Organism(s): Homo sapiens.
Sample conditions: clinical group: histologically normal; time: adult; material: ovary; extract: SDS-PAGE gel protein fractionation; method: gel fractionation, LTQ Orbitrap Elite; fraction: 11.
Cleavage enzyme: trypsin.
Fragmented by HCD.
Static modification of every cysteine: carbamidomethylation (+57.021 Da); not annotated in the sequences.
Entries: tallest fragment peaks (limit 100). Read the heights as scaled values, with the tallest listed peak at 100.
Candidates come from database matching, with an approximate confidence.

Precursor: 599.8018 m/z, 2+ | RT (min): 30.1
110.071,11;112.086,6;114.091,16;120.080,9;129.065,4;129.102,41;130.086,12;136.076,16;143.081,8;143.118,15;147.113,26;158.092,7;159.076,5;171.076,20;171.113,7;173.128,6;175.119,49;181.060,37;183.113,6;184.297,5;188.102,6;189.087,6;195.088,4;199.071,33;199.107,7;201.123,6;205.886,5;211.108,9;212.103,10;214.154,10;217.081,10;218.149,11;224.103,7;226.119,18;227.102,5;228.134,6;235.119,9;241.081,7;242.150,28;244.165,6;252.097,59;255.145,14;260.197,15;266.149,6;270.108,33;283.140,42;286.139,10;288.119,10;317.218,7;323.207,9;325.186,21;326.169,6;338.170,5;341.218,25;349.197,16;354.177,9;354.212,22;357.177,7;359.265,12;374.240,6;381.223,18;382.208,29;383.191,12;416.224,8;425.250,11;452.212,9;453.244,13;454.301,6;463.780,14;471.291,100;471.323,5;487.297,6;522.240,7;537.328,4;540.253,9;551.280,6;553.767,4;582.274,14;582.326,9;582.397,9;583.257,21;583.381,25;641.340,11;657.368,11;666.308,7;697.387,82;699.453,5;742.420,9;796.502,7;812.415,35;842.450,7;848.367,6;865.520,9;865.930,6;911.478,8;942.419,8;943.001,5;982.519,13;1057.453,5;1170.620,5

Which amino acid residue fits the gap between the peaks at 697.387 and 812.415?
It works out to 115.028, which fits aspartate (D) (residue mass 115.027).

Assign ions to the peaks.
147.11 [y1 +K], 374.24 [y3 +QV], 471.29 [y4 +P], 697.39 [y6 +PE], 349.20 [y6^2+], 812.42 [y7 +D], 911.48 [y8 +V], 982.52 [y9 +A], 217.08 [b2 +(ac)-SS], 288.12 [b3 +A], 129.10 [y1-18], 130.09 [y1-17], 582.33 [y5-18], 199.07 [b2-18], 270.11 [b3-18], 189.09 [a2], 286.14 [int AVD], 325.19 [int PQV], 383.19 [int AVDP], 452.21 [int PEPQ], 551.28 [int PEPQV]

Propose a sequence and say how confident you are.
1) (ac)-SSAVDPEPQVK (99%)

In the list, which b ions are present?
b2 and b3.